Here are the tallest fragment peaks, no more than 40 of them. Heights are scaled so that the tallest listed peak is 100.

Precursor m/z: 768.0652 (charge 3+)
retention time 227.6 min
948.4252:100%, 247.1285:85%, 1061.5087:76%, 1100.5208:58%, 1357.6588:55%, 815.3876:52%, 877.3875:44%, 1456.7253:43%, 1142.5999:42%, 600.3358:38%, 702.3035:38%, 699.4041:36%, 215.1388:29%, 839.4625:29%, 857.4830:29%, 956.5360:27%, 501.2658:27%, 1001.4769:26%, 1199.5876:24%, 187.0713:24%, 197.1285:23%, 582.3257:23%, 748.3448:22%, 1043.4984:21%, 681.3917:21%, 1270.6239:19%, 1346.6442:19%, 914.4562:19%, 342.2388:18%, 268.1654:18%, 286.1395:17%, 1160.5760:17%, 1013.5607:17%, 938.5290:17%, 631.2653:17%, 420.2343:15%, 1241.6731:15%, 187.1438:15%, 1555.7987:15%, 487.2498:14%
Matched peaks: 948.4252 y8, 247.1285 y2, 1061.5087 y9, 877.3875 y7, 1142.5999 b12, 600.3358 b6, 699.4041 b7, 215.1388 b2, 839.4625 b9-18, 956.5360 b10, 501.2658 b5, 187.0713 internal GE, 197.1285 b2-18, 582.3257 b6-18, 748.3448 y6, 1043.4984 y9-18, 681.3917 b7-18, 1346.6442 y12, 268.1654 b3-18, 286.1395 internal VGE, 1160.5760 y10, 1013.5607 b11, 938.5290 b10-18, 1241.6731 b13, 187.1438 a2
Plausible peptides:
1. LTASQVVSAVGEVLAERDTEID - 99%
Formula: C97H164N26O38; Precursor error: +1.6 ppm; Explained intensity: 64%; Backbone bonds with an ion: 12 of 21; Peptide ends: one end was not made by the enzyme; Order taken from the database: L1-T2, A3-Q5, S8-V10, R17-E20, I21-D22

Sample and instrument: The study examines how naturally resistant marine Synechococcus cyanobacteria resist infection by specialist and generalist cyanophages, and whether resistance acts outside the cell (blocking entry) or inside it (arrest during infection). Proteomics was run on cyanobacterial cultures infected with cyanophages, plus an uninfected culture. Recorded for this sample: organism: Synechococcus; treatment: cyanophage infection. Protein digestion was performed with trypsin. Instrument: Q Exactive (fragmentation by HCD).